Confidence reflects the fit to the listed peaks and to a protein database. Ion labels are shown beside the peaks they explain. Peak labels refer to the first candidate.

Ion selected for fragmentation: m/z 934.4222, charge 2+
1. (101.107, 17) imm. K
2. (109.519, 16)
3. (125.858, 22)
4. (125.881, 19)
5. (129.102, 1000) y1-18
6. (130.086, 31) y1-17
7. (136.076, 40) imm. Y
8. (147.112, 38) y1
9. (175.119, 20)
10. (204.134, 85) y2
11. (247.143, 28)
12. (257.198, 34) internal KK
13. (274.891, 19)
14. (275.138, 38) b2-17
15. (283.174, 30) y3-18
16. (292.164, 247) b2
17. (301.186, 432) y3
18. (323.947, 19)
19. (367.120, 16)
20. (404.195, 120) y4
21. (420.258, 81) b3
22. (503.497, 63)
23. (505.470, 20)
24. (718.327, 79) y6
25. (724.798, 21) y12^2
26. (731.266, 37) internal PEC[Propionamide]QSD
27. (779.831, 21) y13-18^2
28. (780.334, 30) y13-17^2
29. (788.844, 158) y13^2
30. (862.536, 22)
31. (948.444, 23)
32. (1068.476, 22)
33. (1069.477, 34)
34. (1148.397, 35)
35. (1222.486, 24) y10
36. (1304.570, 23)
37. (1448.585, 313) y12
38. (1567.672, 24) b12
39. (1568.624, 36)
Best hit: YKKPEC[Propionamide]QSDWQCPGK
How sure: leaning, 70%
Other possibilities: something else (doubtful, 30%)
Neutral mass: 1866.830 Da

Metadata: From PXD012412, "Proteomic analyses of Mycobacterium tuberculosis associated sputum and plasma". Organisms in this study: Mycobacterium tuberculosis and Homo sapiens. Experimental condition: extract: FASP tryptic digest. The peptides result from digestion with trypsin. The instrument in this experiment was Q Exactive; ions were fragmented by HCD.